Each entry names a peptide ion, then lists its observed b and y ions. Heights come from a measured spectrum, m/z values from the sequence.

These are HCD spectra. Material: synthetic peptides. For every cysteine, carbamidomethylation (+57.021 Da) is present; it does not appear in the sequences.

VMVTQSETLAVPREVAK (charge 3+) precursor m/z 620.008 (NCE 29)
- 147.1128 (0.070) [y1]
- 218.1499 (0.070) [y2]
- 231.1162 (0.760) [b2]
- 317.2183 (0.020) [y3]
- 330.1846 (0.110) [b3]
- 350.2110 (0.020) [y6^2]
- 431.2323 (0.040) [b4]
- 435.2638 (0.020) [y8^2]
- 542.3297 (0.050) [y10^2]
- 559.2908 (0.020) [b5]
- 606.8510 (0.060) [y11^2]
- 646.3229 (0.020) [b6]
- 650.3670 (0.380) [y12^2]
- 699.4148 (0.420) [y6]
- 706.8820 (0.030) [b13^2]
- 714.3963 (0.270) [y13^2]
- 764.9201 (0.930) [y14^2]
- 798.4832 (0.140) [y7]
- 814.4543 (1.000) [y15^2]
- 869.5203 (0.190) [y8]
- 879.9745 (0.170) [y16^2]
- 982.6044 (0.080) [y9]
- 1083.6521 (0.120) [y10]
- 1212.6947 (0.040) [y11]
- 1299.7267 (0.100) [y12]

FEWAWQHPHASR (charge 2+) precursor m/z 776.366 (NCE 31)
- 175.1190 (0.080) [y1]
- 262.1510 (0.090) [y2]
- 277.1183 (0.210) [b2]
- 333.1881 (0.110) [y3]
- 352.6830 (0.030) [y6^2]
- 416.7123 (0.010) [y7^2]
- 463.1976 (0.220) [b3]
- 470.2470 (0.090) [y4]
- 509.7519 (0.100) [y8^2]
- 534.2347 (0.230) [b4]
- 545.2705 (0.120) [y9^2]
- 567.2997 (1.000) [y5]
- 638.3101 (0.230) [y10^2]
- 702.8314 (0.040) [y11^2]
- 704.3587 (0.520) [y6]
- 720.3140 (0.060) [b5]
- 832.4172 (0.360) [y7]
- 848.3726 (0.040) [b6]
- 985.4315 (0.080) [b7]
- 1018.4966 (0.440) [y8]
- 1089.5337 (0.290) [y9]
- 1219.5432 (0.020) [b9]
- 1275.6130 (0.130) [y10]

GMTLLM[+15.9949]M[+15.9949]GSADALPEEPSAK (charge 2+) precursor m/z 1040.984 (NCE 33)
- 147.1128 (0.010) [y1]
- 189.0692 (0.020) [b2]
- 218.1499 (0.030) [y2]
- 290.1169 (0.150) [b3]
- 305.1819 (0.030) [y3]
- 402.2347 (0.550) [y4]
- 516.2850 (0.020) [b5]
- 531.2773 (0.130) [y5]
- 660.3199 (0.020) [y6]
- 663.3204 (0.020) [b6]
- 757.3727 (1.000) [y7]
- 839.8868 (0.020) [y16^2]
- 870.4567 (0.100) [y8]
- 941.4938 (0.100) [y9]
- 1056.5208 (0.070) [y10]
- 1127.5579 (0.070) [y11]
- 1214.5900 (0.040) [y12]
- 1271.6113 (0.110) [y13]

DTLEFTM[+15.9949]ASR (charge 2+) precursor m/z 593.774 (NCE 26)
- 175.1190 (0.060) [y1]
- 217.0819 (0.290) [b2]
- 262.1510 (0.080) [y2]
- 330.1660 (0.150) [b3]
- 333.1881 (0.090) [y3]
- 364.6734 (0.060) [y6^2]
- 429.1947 (0.020) [y7^2]
- 459.2086 (0.200) [b4]
- 480.2235 (0.120) [y4]
- 485.7368 (0.230) [y8^2]
- 536.2606 (0.010) [y9^2]
- 581.2712 (0.450) [y5]
- 606.2770 (0.040) [b5]
- 707.3246 (0.020) [b6]
- 728.3396 (1.000) [y6]
- 854.3600 (0.010) [b7]
- 857.3822 (0.830) [y7]
- 925.3972 (0.020) [b8]
- 970.4662 (0.210) [y8]

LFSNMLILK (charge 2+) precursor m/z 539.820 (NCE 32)
- 147.1128 (0.120) [y1]
- 260.1969 (0.180) [y2]
- 261.1598 (0.230) [b2]
- 348.1918 (0.020) [b3]
- 373.2809 (0.170) [y3]
- 483.2781 (0.030) [y8^2]
- 486.3650 (0.090) [y4]
- 593.2752 (0.060) [b5]
- 617.4055 (0.080) [y5]
- 706.3593 (0.040) [b6]
- 731.4484 (0.120) [y6]
- 818.4804 (1.000) [y7]
- 965.5488 (0.280) [y8]

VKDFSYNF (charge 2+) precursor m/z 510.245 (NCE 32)
- 166.0863 (1.000) [y1]
- 228.1707 (0.110) [b2]
- 280.1292 (0.210) [y2]
- 289.1526 (0.020) [b5^2]
- 343.1976 (0.170) [b3]
- 490.2660 (0.090) [b4]
- 577.2980 (0.170) [b5]
- 740.3614 (0.180) [b6]
- 854.4043 (0.160) [b7]
- 920.4149 (0.080) [y7]

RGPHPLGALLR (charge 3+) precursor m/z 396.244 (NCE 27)
- 175.1190 (0.070) [y1]
- 214.1299 (0.020) [b2]
- 224.6244 (0.140) [b4^2]
- 273.1508 (0.080) [b5^2]
- 288.2030 (0.020) [y2]
- 311.1826 (0.070) [b3]
- 329.6928 (0.050) [b6^2]
- 358.2036 (0.040) [b7^2]
- 370.2449 (0.420) [y7^2]
- 393.7221 (0.060) [b8^2]
- 401.2871 (0.040) [y3]
- 448.2415 (1.000) [b4]
- 450.2641 (0.030) [b9^2]
- 472.3242 (0.040) [y4]
- 529.3456 (0.870) [y5]
- 642.4297 (0.340) [y6]
- 739.4825 (0.180) [y7]

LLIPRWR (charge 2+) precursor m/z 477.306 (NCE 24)
- 175.1190 (0.250) [y1]
- 227.1754 (1.000) [b2]
- 307.6797 (0.430) [y4^2]
- 340.2595 (0.120) [b3]
- 361.1983 (0.050) [y2]
- 364.2217 (0.350) [y5^2]
- 420.7638 (0.140) [y6^2]
- 437.3122 (0.020) [b4]
- 593.4133 (0.070) [b5]
- 614.3521 (0.700) [y4]
- 727.4362 (0.200) [y5]
- 779.4927 (0.180) [b6]
- 840.5203 (0.040) [y6]